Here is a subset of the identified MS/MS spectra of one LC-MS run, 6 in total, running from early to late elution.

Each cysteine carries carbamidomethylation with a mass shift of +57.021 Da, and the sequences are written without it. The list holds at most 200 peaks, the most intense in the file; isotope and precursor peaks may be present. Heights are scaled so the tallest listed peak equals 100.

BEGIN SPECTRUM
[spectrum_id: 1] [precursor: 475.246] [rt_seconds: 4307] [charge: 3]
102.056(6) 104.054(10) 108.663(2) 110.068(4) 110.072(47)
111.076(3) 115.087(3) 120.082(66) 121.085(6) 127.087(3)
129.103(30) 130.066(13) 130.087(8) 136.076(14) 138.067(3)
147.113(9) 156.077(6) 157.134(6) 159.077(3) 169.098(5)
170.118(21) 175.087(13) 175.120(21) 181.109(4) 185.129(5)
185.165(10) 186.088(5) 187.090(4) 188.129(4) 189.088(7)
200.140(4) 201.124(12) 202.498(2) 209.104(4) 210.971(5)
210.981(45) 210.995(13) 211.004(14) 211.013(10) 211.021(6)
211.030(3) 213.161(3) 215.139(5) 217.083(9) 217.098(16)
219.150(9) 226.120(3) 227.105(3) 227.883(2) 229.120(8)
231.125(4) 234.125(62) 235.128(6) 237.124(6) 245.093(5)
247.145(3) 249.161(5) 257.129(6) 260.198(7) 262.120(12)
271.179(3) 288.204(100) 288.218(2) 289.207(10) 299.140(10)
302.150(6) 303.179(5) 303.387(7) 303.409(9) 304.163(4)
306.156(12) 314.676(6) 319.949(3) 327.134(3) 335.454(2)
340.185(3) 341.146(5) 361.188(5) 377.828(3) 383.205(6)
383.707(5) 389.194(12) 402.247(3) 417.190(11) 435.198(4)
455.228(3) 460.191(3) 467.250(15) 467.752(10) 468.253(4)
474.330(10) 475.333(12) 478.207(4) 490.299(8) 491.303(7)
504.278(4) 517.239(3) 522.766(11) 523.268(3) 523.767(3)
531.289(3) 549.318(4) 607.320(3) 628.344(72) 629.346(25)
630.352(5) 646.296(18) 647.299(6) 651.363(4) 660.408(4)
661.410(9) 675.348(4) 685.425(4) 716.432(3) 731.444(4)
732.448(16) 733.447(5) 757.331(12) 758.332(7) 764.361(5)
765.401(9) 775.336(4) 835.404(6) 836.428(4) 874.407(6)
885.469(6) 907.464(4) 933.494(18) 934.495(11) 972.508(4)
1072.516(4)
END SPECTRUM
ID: NFVEPAHPQDIR isolated at M+1
Confidence in the match: very strong, 99%
Cleavages seen: 8 of 11 | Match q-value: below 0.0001 | Precursor neutral mass: 1422.716 Da (M+1 peak)
Labelled peaks:
175.120  y1 +R
288.204  y2 +I
531.289  y4 +QD
628.344  y5 +P
314.676  y5^2
765.401  y6 +H
383.205  y6^2
933.494  y8 +PA
467.250  y8^2
262.120  b2 +NF
361.188  b3 +V
271.179  y2-NH3
522.766  y9-H2O^2
245.093  b2-NH3
389.194  b7-H2O^2
234.125  a2
169.098  int PA
181.109  int AH-CO
201.124  int VE-CO
209.104  int AH
219.150  int FV-CO
226.120  int PQ
227.105  int EP
229.120  int VE
247.145  int FV
306.156  int PAH
341.146  int PQD
435.198  int EPAH
478.207  int HPQD
646.296  int PAHPQD
102.056  immonium E
110.072  immonium H
120.082  immonium F
111.076  immonium H M+1
121.085  immonium F M+1
235.128  a2 M+1
289.207  y2 M+1
383.707  y6^2 M+1
467.752  y8^2 M+1
468.253  y8^2 M+2
523.268  y9-H2O^2 M+1
523.767  y9-H2O^2 M+2
629.346  y5 M+1
630.352  y5 M+2
647.299  int PAHPQD M+1
934.495  y8 M+1

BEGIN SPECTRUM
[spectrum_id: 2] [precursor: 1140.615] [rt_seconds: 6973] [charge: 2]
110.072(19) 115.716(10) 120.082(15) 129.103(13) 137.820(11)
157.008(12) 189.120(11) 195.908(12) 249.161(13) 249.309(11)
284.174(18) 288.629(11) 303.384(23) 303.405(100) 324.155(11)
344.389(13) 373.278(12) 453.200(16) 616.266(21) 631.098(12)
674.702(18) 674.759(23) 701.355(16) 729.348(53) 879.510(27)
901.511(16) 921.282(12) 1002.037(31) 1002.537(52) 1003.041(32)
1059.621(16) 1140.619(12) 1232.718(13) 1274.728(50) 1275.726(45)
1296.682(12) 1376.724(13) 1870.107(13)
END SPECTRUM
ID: YIPPEEYLPAQVPTVANLHK isolated at M+1
Confidence in the match: strong, 90%
Cleavages seen: 5 of 19 | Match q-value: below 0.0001 | From protein: Large ribosomal subunit protein uL3m (mRpL3, Q9VXQ0) | Precursor neutral mass: 2279.215 Da (M+1 peak)
Labelled peaks:
284.174  y2 +HK
879.510  y8
1274.728  y12
1002.037  y18^2
729.348  b6
129.103  y1-H2O
249.161  a2
701.355  a6
324.155  int PPE
453.200  int PPEE
616.266  int PPEEY
110.072  immonium H
1002.537  y18^2 M+1
1003.041  y18^2 M+2
1275.726  y12 M+1

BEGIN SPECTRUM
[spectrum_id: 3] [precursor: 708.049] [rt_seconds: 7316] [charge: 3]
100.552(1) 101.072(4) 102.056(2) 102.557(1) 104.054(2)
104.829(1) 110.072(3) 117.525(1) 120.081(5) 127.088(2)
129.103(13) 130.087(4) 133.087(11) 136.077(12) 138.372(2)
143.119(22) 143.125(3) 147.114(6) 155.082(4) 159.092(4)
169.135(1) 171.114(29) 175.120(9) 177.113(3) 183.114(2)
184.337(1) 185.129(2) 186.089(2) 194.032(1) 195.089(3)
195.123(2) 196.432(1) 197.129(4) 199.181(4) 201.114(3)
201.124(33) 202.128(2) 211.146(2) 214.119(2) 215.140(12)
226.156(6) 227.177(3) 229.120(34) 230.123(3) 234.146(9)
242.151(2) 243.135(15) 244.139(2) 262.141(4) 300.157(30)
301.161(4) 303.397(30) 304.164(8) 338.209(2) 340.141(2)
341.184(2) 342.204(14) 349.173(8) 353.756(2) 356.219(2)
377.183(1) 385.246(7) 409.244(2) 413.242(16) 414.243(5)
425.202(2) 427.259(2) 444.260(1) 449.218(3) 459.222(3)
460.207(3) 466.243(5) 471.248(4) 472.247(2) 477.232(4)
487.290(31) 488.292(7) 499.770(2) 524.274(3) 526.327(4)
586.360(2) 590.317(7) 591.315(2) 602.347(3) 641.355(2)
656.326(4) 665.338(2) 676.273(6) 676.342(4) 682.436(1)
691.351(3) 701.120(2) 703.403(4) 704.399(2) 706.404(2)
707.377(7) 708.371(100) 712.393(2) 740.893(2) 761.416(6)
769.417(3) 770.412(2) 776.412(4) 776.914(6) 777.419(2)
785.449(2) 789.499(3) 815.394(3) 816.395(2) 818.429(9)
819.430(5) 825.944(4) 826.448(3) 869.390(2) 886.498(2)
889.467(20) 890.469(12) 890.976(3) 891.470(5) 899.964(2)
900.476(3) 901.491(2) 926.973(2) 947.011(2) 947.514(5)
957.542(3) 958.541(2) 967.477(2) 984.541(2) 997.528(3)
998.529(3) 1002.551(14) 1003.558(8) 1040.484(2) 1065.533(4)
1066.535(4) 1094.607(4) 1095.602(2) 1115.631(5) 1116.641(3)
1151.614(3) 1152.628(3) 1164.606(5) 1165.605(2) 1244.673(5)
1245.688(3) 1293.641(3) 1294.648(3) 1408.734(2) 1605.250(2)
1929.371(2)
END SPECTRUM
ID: DLLEVADTLGHATQAVPKDK isolated at M+1
Confidence in the match: very strong, 99%
Cleavages seen: 14 of 19 | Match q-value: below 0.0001 | Precursor neutral mass: 2121.125 Da (M+1 peak)
Labelled peaks:
147.114  y1 +K
262.141  y2 +D
487.290  y4 +PK
586.360  y5 +V
785.449  y7 +QA
886.498  y8 +T
957.542  y9 +A
1094.607  y10 +H
1151.614  y11 +G
740.893  y14^2 +DTL
776.412  y15^2 +A
825.944  y16^2 +V
947.011  y18^2 +LE
229.120  b2 +DL
342.204  b3 +L
471.248  b4 +E
641.355  b6 +VA
1164.606  b11
129.103  y1-H2O
130.087  y1-NH3
201.124  a2
300.157  int EVA
338.209  int LLE-H2O
341.184  int PKD
356.219  int LLE
413.242  int LEVA
101.072  immonium Q
102.056  immonium E
110.072  immonium H
202.128  a2 M+1
230.123  b2 M+1
301.161  int EVA M+1
414.243  int LEVA M+1
472.247  b4 M+1
488.292  y4 M+1
776.914  y15^2 M+1
777.419  y15^2 M+2
826.448  y16^2 M+1
947.514  y18^2 M+1
958.541  y9 M+1
1095.602  y10 M+1
1165.605  b11 M+1

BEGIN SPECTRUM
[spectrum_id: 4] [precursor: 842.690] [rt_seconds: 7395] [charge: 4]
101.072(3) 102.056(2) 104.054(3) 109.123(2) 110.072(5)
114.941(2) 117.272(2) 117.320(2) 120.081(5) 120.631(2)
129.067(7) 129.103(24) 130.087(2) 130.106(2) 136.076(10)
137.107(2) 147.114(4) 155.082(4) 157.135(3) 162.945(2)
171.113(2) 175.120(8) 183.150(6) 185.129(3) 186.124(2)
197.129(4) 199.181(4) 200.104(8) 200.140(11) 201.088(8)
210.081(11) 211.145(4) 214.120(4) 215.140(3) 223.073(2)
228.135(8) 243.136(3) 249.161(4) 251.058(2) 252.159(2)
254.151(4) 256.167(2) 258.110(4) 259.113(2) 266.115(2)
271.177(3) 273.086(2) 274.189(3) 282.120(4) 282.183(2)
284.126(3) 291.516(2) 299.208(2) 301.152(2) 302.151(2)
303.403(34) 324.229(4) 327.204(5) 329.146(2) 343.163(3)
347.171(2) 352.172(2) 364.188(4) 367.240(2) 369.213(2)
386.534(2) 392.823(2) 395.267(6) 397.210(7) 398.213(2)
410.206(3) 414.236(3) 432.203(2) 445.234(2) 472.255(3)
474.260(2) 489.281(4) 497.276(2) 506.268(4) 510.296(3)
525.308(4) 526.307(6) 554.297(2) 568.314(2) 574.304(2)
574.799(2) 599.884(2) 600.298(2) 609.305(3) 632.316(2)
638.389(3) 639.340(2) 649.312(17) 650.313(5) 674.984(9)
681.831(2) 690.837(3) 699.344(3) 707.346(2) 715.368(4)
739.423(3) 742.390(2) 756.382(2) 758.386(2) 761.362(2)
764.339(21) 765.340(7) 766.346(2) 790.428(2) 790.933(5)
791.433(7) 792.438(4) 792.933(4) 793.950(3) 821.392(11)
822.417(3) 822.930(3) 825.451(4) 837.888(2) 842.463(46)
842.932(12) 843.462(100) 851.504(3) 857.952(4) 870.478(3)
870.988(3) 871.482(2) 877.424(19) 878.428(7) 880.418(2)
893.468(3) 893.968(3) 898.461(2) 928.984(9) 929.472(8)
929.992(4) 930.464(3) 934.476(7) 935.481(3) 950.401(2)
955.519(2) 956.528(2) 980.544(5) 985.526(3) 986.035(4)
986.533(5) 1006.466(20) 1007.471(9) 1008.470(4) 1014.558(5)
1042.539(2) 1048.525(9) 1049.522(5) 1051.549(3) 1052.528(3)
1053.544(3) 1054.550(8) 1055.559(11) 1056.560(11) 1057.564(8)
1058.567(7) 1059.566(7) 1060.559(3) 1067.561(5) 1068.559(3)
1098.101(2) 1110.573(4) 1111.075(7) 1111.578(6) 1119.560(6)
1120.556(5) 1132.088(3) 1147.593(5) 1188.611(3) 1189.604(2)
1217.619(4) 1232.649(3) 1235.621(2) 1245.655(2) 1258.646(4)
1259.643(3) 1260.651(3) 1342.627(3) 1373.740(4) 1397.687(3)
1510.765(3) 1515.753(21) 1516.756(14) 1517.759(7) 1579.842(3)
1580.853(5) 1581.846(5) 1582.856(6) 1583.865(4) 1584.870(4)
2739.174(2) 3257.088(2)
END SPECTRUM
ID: GSHPGVTANLNVSYIAAAKPGELIEIDCNTVR isolated at M+1
Confidence in the match: very strong, 99%
Cleavages seen: 20 of 31 | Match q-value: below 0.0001 | From protein: CG16985 protein (BcDNA:RE30174, Q9VZZ6) | Precursor neutral mass: 3366.731 Da (M+1 peak)
Labelled peaks:
175.120  y1 +R
274.189  y2 +V
489.281  y4 +NT
649.312  y5 +C
764.339  y6 +D
877.424  y7 +I
1006.466  y8 +E
1119.560  y9 +I
1232.649  y10 +L
1515.753  y13 +PGE
758.386  y13^2
857.952  y15^2 +AK
893.468  y16^2 +A
928.984  y17^2 +A
985.526  y18^2 +I
1110.573  y20^2 +SY
282.120  b3 +GSH
707.346  b8
821.392  b9 +N
934.476  b10 +L
1048.525  b11 +N
1147.593  b12 +V
574.304  b12^2
1397.687  b14 +SY
699.344  b14^2
1510.765  b15 +I
1245.655  b25^2
472.255  y4-NH3
609.305  b13-NH3^2
690.837  b14-NH3^2
214.120  int AAA
254.151  int PGV
256.167  int IAA
266.115  int PGE-H2O
271.177  int AAK
284.126  int PGE
301.152  int NVS
327.204  int LNV
364.188  int SYI
397.210  int PGEL
414.236  int LNVS
510.296  int PGELI
639.340  int PGELIE
102.056  immonium E
110.072  immonium H
136.076  immonium Y
398.213  int PGEL M+1
650.313  y5 M+1
765.340  y6 M+1
766.346  y6 M+2
878.428  y7 M+1
893.968  y16^2 M+1
935.481  b10 M+1
986.035  y18^2 M+1
986.533  y18^2 M+2
1007.471  y8 M+1
1008.470  y8 M+2
1049.522  b11 M+1
1111.075  y20^2 M+1
1111.578  y20^2 M+2
1120.556  y9 M+1
1516.756  y13 M+1
1517.759  y13 M+2

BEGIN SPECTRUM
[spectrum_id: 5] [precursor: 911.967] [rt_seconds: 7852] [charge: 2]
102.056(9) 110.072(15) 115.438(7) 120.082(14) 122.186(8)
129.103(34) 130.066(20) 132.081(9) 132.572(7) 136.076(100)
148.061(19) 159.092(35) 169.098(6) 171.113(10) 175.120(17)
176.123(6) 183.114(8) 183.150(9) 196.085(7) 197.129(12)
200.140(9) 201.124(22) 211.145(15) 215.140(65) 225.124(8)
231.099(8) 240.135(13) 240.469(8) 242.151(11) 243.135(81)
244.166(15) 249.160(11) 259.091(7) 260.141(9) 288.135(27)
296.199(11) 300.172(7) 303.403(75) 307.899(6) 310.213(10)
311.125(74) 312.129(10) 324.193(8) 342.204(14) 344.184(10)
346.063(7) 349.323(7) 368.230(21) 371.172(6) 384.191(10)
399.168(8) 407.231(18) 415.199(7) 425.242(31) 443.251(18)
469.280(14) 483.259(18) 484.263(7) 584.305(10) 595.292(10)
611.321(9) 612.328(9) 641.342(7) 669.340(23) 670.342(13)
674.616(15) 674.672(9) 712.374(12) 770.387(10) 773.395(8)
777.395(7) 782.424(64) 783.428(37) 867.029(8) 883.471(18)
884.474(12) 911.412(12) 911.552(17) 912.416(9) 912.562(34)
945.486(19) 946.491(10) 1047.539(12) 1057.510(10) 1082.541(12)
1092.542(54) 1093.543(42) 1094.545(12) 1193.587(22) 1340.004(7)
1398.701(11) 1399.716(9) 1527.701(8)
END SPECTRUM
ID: ELVTWTPAAKDWIYE isolated at M+1
Confidence in the match: very strong, 99%
Cleavages seen: 8 of 14 | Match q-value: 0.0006 | From protein: Nucleoside diphosphate kinase (awd, P08879) | Precursor neutral mass: 1821.919 Da (M+1 peak)
Labelled peaks:
148.061  y1 +E
311.125  y2 +Y
1092.542  y9
1193.587  y10 +T
243.135  b2 +EL
342.204  b3 +V
443.251  b4 +T
1398.701  b12
225.124  b2-H2O
324.193  b3-H2O
425.242  b4-H2O
611.321  b5-H2O
712.374  b6-H2O
102.056  a1
215.140  a2
169.098  int PA
183.114  int VT-H2O
200.140  int AK
201.124  int VT
240.135  int PAA
260.141  int TW-CO
288.135  int TW
300.172  int WI
368.230  int PAAK
415.199  int DWI
483.259  int PAAKD
669.340  int PAAKDW
136.076  immonium Y
159.092  immonium W
312.129  y2 M+1
484.263  int PAAKD M+1
612.328  b5-H2O M+1
670.342  int PAAKDW M+1
1093.543  y9 M+1
1094.545  y9 M+2
1399.716  b12 M+1

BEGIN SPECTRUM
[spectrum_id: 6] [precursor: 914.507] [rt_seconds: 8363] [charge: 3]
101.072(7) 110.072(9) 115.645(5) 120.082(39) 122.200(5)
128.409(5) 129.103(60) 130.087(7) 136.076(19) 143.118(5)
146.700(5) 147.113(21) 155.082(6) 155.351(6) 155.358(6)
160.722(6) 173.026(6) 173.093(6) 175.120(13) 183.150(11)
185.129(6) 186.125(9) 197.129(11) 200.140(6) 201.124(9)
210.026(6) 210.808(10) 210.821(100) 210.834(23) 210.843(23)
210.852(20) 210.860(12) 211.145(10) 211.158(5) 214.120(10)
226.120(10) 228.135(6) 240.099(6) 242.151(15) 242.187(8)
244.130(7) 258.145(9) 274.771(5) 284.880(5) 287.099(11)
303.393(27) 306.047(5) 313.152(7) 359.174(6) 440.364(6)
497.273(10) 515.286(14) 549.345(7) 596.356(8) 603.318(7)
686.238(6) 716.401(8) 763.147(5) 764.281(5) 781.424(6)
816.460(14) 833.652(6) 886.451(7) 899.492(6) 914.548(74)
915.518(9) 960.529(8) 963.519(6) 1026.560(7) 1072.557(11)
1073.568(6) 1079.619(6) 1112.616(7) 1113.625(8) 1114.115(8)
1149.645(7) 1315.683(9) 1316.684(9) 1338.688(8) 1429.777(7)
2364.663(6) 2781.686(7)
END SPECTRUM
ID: LSDKAIEELISLLDKEQVLQAEQK isolated at M+1
Confidence in the match: strong, 90%
Cleavages seen: 11 of 23 | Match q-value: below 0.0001 | From protein: Mitochondrial proton/calcium exchanger protein (Letm1, P91927) | Precursor neutral mass: 2740.499 Da (M+1 peak)
Labelled peaks:
147.113  y1 +K
603.318  y5
716.401  y6 +L
1072.557  y9 +EQV
1315.683  y11 +DK
1113.625  y19^2
201.124  b2 +LS
515.286  b5 +DKA
258.145  b5^2
886.451  b8 +IEE
1112.616  b10 +LI
899.492  b16^2
963.519  b17^2 +Q
129.103  y1-H2O
130.087  y1-NH3
497.273  b5-H2O
101.072  immonium Q
1073.568  y9 M+1
1316.684  y11 M+1

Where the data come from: Sample species: Drosophila melanogaster. Protease: trypsin. For these spectra the fragmentation method was HCD.